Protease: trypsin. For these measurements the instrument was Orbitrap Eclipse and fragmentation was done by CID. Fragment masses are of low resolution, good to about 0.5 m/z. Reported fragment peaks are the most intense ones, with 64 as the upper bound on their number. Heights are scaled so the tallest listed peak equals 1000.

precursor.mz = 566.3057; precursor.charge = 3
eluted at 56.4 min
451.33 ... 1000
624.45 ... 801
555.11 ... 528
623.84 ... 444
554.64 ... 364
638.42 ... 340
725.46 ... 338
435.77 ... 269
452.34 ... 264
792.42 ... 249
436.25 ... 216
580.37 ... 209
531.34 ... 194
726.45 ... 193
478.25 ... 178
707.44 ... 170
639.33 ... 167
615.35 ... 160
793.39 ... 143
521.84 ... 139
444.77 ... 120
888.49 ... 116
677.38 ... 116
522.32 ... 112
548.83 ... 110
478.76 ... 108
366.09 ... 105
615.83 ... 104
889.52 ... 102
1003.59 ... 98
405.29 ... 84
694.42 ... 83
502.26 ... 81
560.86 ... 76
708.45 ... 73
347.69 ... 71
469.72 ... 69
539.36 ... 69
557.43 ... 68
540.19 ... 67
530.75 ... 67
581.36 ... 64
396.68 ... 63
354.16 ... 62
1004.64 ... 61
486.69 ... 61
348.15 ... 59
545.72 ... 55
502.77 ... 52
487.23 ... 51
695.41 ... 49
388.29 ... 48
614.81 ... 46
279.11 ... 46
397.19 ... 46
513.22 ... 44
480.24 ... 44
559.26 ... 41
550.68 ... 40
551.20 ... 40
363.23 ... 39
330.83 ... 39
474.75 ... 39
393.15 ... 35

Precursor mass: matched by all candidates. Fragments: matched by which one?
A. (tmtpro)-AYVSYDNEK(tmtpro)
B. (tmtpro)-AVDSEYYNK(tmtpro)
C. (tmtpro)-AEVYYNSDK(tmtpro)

The answer is A. Matched b and y ions by option: 12 for A, 3 for B and 1 for C.

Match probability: 99%
Annotated peaks:
451.33,y1
623.84,b8++
638.42,b3
725.46,b4
435.77,b5-H2O++
452.34,y1 isotope
792.42,y4-NH3
580.37,y2
726.45,b4 isotope
707.44,b4-H2O
639.33,b3 isotope
793.39,y4-NH3 isotope
444.77,b5++
888.49,b5
677.38,y3-NH3
1003.59,b6
405.29,y4++
694.42,y3
502.26,b6++
708.45,b4-H2O isotope
347.69,y3++
539.36,b2
581.36,y2 isotope
1004.64,b6 isotope
486.69,y5++
695.41,y3 isotope
614.81,b8-H2O++
559.26,b7++
363.23,b4++